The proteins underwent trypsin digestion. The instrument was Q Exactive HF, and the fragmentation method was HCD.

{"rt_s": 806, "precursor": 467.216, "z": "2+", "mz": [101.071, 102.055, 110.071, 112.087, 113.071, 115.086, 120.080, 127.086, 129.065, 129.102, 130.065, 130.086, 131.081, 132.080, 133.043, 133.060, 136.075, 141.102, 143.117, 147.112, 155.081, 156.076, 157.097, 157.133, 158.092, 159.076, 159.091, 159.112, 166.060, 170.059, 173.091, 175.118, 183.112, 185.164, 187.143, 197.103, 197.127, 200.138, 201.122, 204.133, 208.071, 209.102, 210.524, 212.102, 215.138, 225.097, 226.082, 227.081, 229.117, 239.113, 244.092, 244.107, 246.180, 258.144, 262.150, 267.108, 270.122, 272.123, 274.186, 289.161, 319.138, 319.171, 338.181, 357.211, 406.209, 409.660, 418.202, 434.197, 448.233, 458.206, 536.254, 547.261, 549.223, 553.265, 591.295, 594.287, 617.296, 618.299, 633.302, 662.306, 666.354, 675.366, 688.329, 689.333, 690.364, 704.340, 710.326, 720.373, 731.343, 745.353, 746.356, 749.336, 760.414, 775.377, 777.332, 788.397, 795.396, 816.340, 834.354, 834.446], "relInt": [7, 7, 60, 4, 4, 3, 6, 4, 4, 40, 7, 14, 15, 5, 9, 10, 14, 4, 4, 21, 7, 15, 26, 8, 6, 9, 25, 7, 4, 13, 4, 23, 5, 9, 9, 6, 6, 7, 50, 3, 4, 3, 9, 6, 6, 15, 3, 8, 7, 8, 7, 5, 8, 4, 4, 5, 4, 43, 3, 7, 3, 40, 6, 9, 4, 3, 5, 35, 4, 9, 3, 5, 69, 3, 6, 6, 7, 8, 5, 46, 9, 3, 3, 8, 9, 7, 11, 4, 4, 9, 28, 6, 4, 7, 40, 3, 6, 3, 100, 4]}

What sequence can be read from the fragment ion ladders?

The precursor is at m/z 467.216, its charge is 2+, and its neutral mass is 932.417 Da.

Beginning at water plus a proton (19.018), read the y ions from the C-terminus:
y1 175.118: +156.100 = R
y3 319.171: +144.053 = a gap, perhaps G + S
y4 434.197: +115.026 = D
y5 549.223: +115.026 = D
y6 662.306: +113.083 = L/I
y7 777.332: +115.026 = D
y8 834.354: +57.022 = G
Remaining mass between the last y ion and MH+: 99.07 = V

Take a proton (1.007) as the start and read the b series from the N-terminus:
b? 157.097: +156.090 = a gap, perhaps R, or G + V
b? 272.123: +115.026 = D

So far the sequence reads VGDLDD(144.053 Da)R, with masses in place of the unread parts. Read L as L or I.

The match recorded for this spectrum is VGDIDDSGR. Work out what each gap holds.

Gap 144.053 -> SG (144.053)
Peptide mass: 932.420 Da (calculated).

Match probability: 99%
Ions assigned:
* 112.087 = Imm-R-NH3
* 129.102 = a2
* 157.097 = b2
* 158.092 = y1-NH3
* 175.118 = y1
* 201.122 = int. DI-CO
* 229.117 = int. DI
* 272.123 = b3
* 319.171 = y3
* 434.197 = y4
* 458.206 = p-H2O 2+
* 549.223 = y5
* 662.306 = y6
* 777.332 = y7
* 816.340 = y8-H2O
* 834.354 = y8